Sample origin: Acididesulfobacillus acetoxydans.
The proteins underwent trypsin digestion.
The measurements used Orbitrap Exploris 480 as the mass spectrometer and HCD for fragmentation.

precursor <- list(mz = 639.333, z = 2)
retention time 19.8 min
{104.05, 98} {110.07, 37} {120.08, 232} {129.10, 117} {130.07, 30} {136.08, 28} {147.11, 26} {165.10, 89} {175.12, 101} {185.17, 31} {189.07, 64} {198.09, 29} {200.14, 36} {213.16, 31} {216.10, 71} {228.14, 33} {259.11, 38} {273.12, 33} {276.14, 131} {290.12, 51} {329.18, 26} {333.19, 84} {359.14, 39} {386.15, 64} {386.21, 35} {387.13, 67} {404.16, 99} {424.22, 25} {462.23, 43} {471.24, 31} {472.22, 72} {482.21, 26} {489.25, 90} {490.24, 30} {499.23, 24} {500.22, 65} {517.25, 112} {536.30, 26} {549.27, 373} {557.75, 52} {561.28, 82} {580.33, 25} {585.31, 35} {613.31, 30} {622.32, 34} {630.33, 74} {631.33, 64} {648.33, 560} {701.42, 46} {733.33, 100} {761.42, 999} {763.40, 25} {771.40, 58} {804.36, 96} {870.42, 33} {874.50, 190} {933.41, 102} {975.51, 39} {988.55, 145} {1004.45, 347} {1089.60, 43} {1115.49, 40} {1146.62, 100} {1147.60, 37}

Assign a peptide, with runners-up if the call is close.
- MGTNILVSEGTR, 99%

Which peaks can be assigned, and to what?
* 175.12 = y1
* 333.19 = y3
* 462.23 = y4
* 549.27 = y5
* 648.33 = y6
* 761.42 = y7
* 874.50 = y8
* 988.55 = y9
* 1089.60 = y10
* 1146.62 = y11
* 189.07 = b2
* 290.12 = b3
* 404.16 = b4
* 517.25 = b5
* 630.33 = b6
* 536.30 = y10-H2O^2
* 386.15 = b4-H2O
* 387.13 = b4-NH3
* 499.23 = b5-H2O
* 500.22 = b5-NH3
* 613.31 = b6-NH3
* 489.25 = a5
* 185.17 = internal LV-CO
* 198.09 = internal TN-H2O
* 200.14 = internal NI-CO
* 213.16 = internal LV
* 216.10 = internal TN
* 228.14 = internal NI
* 273.12 = internal GTN
* 329.18 = internal TNI
* 386.21 = internal GTNI
* 104.05 = imm M
Probably co-isolated: FQAEAGDWAER (2+), giving b2 276.14, y4 561.28, y6 733.33, y7 804.36, y8 933.41, y9 1004.45